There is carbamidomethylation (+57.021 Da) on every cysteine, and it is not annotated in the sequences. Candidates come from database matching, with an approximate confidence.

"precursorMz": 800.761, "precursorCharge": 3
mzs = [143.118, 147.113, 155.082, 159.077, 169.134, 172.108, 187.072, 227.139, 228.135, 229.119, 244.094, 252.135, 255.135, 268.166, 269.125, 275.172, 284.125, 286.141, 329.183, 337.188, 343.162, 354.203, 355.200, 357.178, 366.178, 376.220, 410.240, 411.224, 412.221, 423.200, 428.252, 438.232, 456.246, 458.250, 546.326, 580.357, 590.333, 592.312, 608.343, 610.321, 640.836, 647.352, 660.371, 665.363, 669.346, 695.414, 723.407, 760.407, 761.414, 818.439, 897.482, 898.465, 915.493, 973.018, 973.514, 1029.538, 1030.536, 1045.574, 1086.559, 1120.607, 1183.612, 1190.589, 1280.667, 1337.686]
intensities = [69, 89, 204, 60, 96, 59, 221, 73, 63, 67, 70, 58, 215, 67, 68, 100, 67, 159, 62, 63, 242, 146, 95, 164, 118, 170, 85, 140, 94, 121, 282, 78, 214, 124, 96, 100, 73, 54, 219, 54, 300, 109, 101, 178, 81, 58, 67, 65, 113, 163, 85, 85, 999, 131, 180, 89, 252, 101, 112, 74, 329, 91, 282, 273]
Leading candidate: GEVGLPGLSGPVGPPGNPGTNGLTGAK
Probability: 0.99
Modifications: none; Elemental formula: C104H170N30O35; Theoretical neutral mass: 2399.2445 Da; Bond coverage: 19 of 26; Protein match: Collagen alpha-2(I) chain (Col1a2, Q01149); Species: Mus musculus; Neutral mass: 2399.261 Da
Peak labels:
- y1+, 147.113
- PG internal, 155.082
- a2+, 159.077
- b2+, 187.072
- EV internal, 229.119
- GPP internal, 252.135
- GLP internal, 268.166
- PGN internal, 269.125
- y3+, 275.172
- b3+, 286.141
- GLTG internal, 329.183
- b4+, 343.162
- PGLS internal, 355.200
- PPGN internal, 366.178
- y4+, 376.220
- PGLSG internal, 412.221
- PGNPG internal, 423.200
- a5+, 428.252
- b5-H2O+, 438.232
- b5+, 456.246
- y10++, 458.250
- y6+, 546.326
- y13++, 592.312
- b7+, 610.321
- y14++, 640.836
- y7+, 660.371
- y15++, 669.346
- a8+, 695.414
- b8+, 723.407
- y8+, 761.414
- y9+, 818.439
- y10-H2O+, 897.482
- y10-NH3+, 898.465
- y10+, 915.493
- y22++, 973.018
- y22++ isotope, 973.514
- y11+, 1029.538
- b12-H2O+, 1045.574
- y12+, 1086.559
- b13+, 1120.607
- y13+, 1183.612
- y14+, 1280.667
- y15+, 1337.686

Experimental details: The sample under study is from Mus musculus. Proteolytic enzyme: trypsin. Acquisition: HCD on Q Exactive.